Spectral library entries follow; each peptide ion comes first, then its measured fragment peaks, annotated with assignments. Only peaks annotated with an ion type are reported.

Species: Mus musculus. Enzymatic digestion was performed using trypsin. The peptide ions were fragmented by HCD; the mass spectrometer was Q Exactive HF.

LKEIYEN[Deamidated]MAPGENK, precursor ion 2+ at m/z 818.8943
```
129.102  100.00 [y1-H2O+],
130.086  8.40 [y1-NH3+],
136.075  17.57 [imm Y],
147.112  18.01 [y1+],
226.117  16.62 [internal APG],
242.185  14.76 [b2+],
261.154  13.32 [y2+],
284.122  5.19 [internal PGE],
353.215  7.76 [b3-H2O+],
371.227  22.47 [b3+],
527.245  5.64 [y5-NH3+],
544.271  63.46 [y5+],
615.304  5.34 [y6+],
809.898  5.32 [precursor-H2O++],
990.419  5.81 [y9+],
1153.475  18.84 [y10+],
1266.561  6.32 [y11+],
1395.619  5.36 [y12+]
```
ID confidence: 0.90

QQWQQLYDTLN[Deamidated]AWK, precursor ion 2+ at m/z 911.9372
```
129.102  26.59 [y1-H2O+],
130.086  13.89 [y1-NH3+],
136.075  14.82 [imm Y],
147.112  26.71 [y1+],
159.091  100.00 [imm W],
239.113  32.10 [b2-H2O+],
240.096  26.83 [b2-NH3+],
257.123  38.04 [b2+],
315.143  31.67 [internal QW],
333.191  38.35 [y2+],
404.228  39.09 [y3+],
426.175  30.44 [b3-NH3+],
443.202  24.17 [b3+],
519.254  51.07 [y4+],
553.246  9.00 [b4-H2O+],
554.233  11.86 [b4-NH3+],
632.337  10.44 [y5+],
682.293  12.26 [b5-NH3+],
733.387  17.65 [y6+],
795.370  9.01 [b6-NH3+],
848.409  17.10 [y7+],
1011.471  27.00 [y8+],
1124.551  21.88 [y9+],
1252.611  7.62 [y10+],
1363.659  8.48 [y11-NH3+],
1566.753  9.28 [y12+]
```
ID confidence: 0.99

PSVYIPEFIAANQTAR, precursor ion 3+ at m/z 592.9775
```
120.080  100.00 [imm F],
136.075  8.95 [imm Y],
145.096  29.49 [internal TA-CO],
173.091  42.41 [internal TA],
175.118  26.66 [y1+],
227.102  22.86 [internal PE],
266.148  15.38 [b3-H2O+],
284.159  21.28 [b3+],
347.201  9.12 [y3+],
374.168  15.55 [internal PEF],
419.226  14.90 [a4+],
447.222  33.25 [b4+],
475.261  8.71 [y4+],
532.311  11.48 [a5+],
542.294  8.87 [b5-H2O+],
560.305  33.84 [b5+],
589.302  28.74 [y5+],
660.339  49.66 [y6+],
731.375  86.87 [y7+],
786.397  18.21 [b7+],
844.457  20.32 [y8+],
933.467  15.08 [b8+]
```
ID confidence: 0.99

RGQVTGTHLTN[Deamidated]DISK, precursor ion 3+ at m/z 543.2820
```
129.102  100.00 [y1-H2O+],
130.086  55.67 [y1-NH3+],
147.112  82.58 [y1+],
186.086  20.66 [internal GQ],
216.133  12.09 [y2-H2O+],
234.144  41.03 [y2+],
347.227  12.78 [y3+],
419.217  29.45 [b8++],
641.309  23.56 [b12++],
672.376  12.82 [a7+],
678.329  18.39 [y6+],
682.359  12.08 [b7-H2O+],
700.370  37.56 [b7+],
791.406  13.37 [y7+],
837.434  14.09 [b8+]
```
ID confidence: 0.95

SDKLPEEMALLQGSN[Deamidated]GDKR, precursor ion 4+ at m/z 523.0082
```
157.133  20.12 [internal AL-CO],
175.118  45.34 [y1+],
185.128  17.02 [internal AL],
199.180  35.11 [internal LL-CO],
227.102  14.87 [internal PE],
227.174  17.18 [internal LL],
238.133  10.70 [y4++],
242.149  21.98 [internal LQ],
295.647  12.47 [y5++],
303.212  100.00 [y2+],
356.143  19.31 [internal PEE],
422.699  16.82 [y8-H2O++],
423.191  27.76 [y8-NH3++],
426.230  13.82 [b4-H2O+],
431.703  12.45 [y8++],
444.244  26.51 [b4+],
475.260  28.00 [y4+],
488.245  12.56 [y9++],
590.287  22.88 [y5+],
677.318  14.77 [y6+],
734.340  61.57 [y7+],
799.380  29.30 [b7+],
845.371  16.03 [y8-NH3+],
862.397  21.75 [y8+],
1001.451  10.94 [b9+]
```
ID confidence: 0.99